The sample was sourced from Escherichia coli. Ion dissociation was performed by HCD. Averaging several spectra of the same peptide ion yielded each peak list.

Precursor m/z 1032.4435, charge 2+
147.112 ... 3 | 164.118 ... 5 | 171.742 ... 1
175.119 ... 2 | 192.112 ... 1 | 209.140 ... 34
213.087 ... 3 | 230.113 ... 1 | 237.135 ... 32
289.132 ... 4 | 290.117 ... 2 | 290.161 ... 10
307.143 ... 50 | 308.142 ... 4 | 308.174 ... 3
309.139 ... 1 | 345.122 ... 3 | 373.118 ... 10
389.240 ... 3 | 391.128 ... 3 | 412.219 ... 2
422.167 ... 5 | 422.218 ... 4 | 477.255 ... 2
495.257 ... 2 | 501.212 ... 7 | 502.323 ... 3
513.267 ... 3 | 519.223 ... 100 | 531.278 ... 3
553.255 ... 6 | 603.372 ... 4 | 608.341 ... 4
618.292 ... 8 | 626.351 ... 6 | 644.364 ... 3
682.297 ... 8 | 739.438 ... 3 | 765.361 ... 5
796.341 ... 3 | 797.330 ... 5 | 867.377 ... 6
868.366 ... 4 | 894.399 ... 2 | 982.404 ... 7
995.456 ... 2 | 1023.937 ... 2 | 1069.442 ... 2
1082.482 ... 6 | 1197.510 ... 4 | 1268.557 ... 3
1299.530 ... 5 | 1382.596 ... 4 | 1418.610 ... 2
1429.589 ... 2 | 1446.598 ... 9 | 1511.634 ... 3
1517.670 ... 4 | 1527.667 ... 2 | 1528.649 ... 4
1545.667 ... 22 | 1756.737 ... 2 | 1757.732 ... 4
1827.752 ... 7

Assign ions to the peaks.
519.223 (y4), 307.143 (y2), 209.140 (a2), 237.135 (b2), 1545.667 (b14), 373.118 (int PDC[Carbamidomethyl]), 290.161 (b3-H2O), 1446.598 (b13), 618.292 (y5), 682.297 (b6), 501.212 (y4-H2O), 1827.752 (y16), 982.404 (b9), 867.377 (b8), 1082.482 (y9), 553.255 (b5), 422.167 (y3), 1299.530 (b12), 765.361 (y6), 1757.732 (b16), 1197.510 (y10), 289.132 (y2-H2O), 1517.670 (a14), 308.142 (y2 isotope), 422.218 (b4), 1528.649 (b14-NH3), 1382.596 (y12), 868.366 (b8 isotope), 308.174 (b3), 213.087 (int PD), 796.341 (b7), 1511.634 (y13), 1268.557 (y11), 147.112 (y1), 1069.442 (b10), 1023.937 (parent-NH3(2+)), 1527.667 (b14-H2O), 290.117 (y2-NH3), 995.456 (y8), 894.399 (y7), 1418.610 (a13)

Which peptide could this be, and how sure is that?
HVANMENAN[Deamidated]STEFVPDC[Carbamidomethyl]K [almost certain]

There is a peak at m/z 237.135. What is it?
m/z 237.135 is labelled b2, which refers to the first 2 residues (HV), charge 1+.

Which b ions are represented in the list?
b2, b3, b4, b5, b6, b7, b8, b9, b10, b12, b13, b14 and b16.